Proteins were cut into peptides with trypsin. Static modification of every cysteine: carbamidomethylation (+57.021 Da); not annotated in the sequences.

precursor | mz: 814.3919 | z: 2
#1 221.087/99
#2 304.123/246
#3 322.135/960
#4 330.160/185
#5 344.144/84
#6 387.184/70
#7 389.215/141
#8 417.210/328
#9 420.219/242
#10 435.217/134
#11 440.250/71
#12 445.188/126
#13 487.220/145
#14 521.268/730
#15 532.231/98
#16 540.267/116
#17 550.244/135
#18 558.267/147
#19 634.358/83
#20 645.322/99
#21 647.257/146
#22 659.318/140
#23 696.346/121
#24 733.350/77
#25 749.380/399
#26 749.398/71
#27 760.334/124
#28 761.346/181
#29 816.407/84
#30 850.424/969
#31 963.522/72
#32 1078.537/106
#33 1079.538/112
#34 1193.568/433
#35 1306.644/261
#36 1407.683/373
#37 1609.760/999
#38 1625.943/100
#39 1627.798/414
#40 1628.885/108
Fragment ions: y7 (850.424) | b3 (322.135) | y4 (521.268) | y10 (1193.568) | y6 (749.380) | y12 (1407.683) | b4-H2O (417.210) | y11 (1306.644) | b3-H2O (304.123) | y3 (420.219) | b6-H2O (647.257) | b5 (550.244) | b4 (435.217) | TIDD internal (445.188) | b7-H2O (760.334) | y9 M+1 (1079.538) | y9 (1078.537) | y11-NH3^2 (645.322) | b2 (221.087) | b5-H2O (532.231) | IDD internal (344.144) | y5 (634.358) | y8 (963.522)
Matches:
* GYTIDDLTDITWSK | 50%
* GYTLDDLTDITWSK | 50%
I/L variants: identical fragment masses.
Precursor neutral mass: 1626.769 Da